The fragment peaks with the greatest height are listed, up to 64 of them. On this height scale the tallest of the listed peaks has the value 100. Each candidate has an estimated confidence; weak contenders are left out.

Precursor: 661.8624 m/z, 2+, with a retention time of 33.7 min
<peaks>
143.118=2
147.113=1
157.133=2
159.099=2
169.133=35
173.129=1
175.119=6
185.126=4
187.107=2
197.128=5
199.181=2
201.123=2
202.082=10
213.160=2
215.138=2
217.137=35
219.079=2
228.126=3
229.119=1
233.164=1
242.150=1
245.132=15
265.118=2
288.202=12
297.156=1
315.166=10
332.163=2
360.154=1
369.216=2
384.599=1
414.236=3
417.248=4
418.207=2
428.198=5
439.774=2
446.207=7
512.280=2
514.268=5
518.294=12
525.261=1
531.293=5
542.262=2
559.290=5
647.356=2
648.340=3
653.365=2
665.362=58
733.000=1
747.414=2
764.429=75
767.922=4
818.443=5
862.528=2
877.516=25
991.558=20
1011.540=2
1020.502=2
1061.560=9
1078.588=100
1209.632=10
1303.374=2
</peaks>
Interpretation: LMSNLVFTELR
Conf.: confident
Mods: none
Elemental formula: C59H99N15O17S
Theoretical neutral mass: 1321.7064 Da
Precursor error: +2.9 ppm
Share of listed intensity explained: 81%
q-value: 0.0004
Measured neutral mass: 1321.710 Da
Order taken from the database: none
Annotation: y1 = 175.119; int SN = 202.082; int LV = 213.160; a2 = 217.137; int MS = 219.079; b2 = 245.132; y2 = 288.202; int SNL-H2O = 297.156; int SNL = 315.166; b3 = 332.163; int SNLV = 414.236; y3 = 417.248; b4-H2O = 428.198; b4 = 446.207; y4 = 518.294; a5 = 531.293; b5-NH3 = 542.262; b5 = 559.290; y5-H2O = 647.356; y5-NH3 = 648.340; y5 = 665.362; y6 = 764.429; y7 = 877.516; y8 = 991.558; y9-NH3 = 1061.560; y9 = 1078.588; y10 = 1209.632

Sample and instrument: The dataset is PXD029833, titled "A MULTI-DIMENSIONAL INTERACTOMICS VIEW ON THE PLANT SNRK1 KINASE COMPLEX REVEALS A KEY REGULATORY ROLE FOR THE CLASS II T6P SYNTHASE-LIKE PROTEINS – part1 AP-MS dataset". The sample was sourced from Arabidopsis thaliana. The protease used was trypsin.